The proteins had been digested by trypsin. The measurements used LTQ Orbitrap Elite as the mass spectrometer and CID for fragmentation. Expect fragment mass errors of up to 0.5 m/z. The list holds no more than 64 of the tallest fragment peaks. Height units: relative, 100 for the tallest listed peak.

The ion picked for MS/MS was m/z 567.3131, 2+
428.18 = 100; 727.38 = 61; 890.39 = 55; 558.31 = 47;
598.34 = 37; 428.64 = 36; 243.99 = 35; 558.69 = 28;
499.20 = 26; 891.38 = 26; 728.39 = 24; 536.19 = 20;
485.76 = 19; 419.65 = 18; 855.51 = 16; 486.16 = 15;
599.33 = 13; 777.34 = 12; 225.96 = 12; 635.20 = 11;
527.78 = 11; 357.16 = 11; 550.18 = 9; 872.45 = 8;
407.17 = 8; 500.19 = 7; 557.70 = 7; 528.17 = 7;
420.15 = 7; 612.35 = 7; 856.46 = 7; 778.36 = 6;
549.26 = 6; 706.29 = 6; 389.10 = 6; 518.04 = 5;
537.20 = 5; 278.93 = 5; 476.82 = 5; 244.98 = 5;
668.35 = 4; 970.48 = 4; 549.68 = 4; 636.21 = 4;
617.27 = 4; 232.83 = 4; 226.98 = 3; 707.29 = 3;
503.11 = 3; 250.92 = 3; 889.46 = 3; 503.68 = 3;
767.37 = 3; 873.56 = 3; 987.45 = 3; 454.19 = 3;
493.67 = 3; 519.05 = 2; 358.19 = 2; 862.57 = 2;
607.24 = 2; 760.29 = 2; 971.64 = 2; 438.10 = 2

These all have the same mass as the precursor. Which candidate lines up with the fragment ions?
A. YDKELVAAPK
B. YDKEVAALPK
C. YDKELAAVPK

YDKEVAALPK, candidate B.

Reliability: high
Fragment annotation: y2 (243.99), y3 (357.16), y4 (428.18), y5 (499.20), y6 (598.34), y7 (727.38), y8 (855.51), y8 2+ (428.64), y9 2+ (485.76), b3 (407.17), b4 (536.19), b5 (635.20), b6 (706.29), b7 (777.34), b8 (890.39), b9 (987.45), b3-H2O (389.10), b5-H2O (617.27), b7-NH3 (760.29), b8-H2O (872.45), a5 (607.24), prec-H2O 2+ (558.31), y3 M+1 (358.19), y5 M+1 (500.19), b4 M+1 (537.20), y6 M+1 (599.33), b5 M+1 (636.21), b6 M+1 (707.29), y7 M+1 (728.39), b7 M+1 (778.36), y8 M+1 (856.46), b8-H2O M+1 (873.56), b8 M+1 (891.38)